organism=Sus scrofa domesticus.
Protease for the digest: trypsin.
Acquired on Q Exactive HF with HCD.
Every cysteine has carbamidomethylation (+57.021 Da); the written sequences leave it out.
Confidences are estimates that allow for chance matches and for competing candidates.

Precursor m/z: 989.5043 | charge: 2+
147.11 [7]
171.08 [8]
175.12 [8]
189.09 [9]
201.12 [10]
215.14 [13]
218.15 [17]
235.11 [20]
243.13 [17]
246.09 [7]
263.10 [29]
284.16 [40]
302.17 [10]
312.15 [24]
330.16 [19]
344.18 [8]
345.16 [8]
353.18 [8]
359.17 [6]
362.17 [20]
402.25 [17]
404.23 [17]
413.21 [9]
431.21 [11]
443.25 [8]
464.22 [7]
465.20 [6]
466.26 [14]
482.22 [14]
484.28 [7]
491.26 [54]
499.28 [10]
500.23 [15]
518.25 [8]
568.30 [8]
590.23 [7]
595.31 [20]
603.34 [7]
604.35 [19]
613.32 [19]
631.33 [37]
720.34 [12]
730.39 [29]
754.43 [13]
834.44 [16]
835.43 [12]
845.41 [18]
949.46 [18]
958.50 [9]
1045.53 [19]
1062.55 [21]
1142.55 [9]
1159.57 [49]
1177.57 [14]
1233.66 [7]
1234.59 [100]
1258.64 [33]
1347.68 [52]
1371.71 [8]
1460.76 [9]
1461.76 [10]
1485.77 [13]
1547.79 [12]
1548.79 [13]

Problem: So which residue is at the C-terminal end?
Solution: Lysine, K.

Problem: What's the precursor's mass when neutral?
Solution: From (m/z − 1.00728) × 2 we get 1976.994 Da.

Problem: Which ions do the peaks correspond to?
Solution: [(147.11, "y1"), (218.15, "y2"), (404.23, "y3"), (491.26, "y4"), (604.35, "y5"), (834.44, "y7"), (949.46, "y8"), (1062.55, "y9"), (1177.57, "y10"), (1234.59, "y11"), (1347.68, "y12"), (1460.76, "y13"), (1547.79, "y14"), (189.09, "b2"), (302.17, "b3"), (431.21, "b4"), (518.25, "b5"), (631.33, "b6"), (201.12, "y2-NH3"), (1045.53, "y9-NH3"), (1159.57, "y10-H2O"), (171.08, "b2-H2O"), (284.16, "b3-H2O"), (500.23, "b5-H2O"), (613.32, "b6-H2O"), (603.34, "a6"), (215.14, "int. TL"), (243.13, "int. LE"), (312.15, "int. LES-H2O"), (330.16, "int. LES"), (344.18, "int. TLE"), (345.16, "int. SWA"), (443.25, "int. LESL"), (1461.76, "y13 isotope"), (1548.79, "y14 isotope")]

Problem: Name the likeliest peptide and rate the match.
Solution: STLESLLGDLDTEISWAK [almost certain, 99%]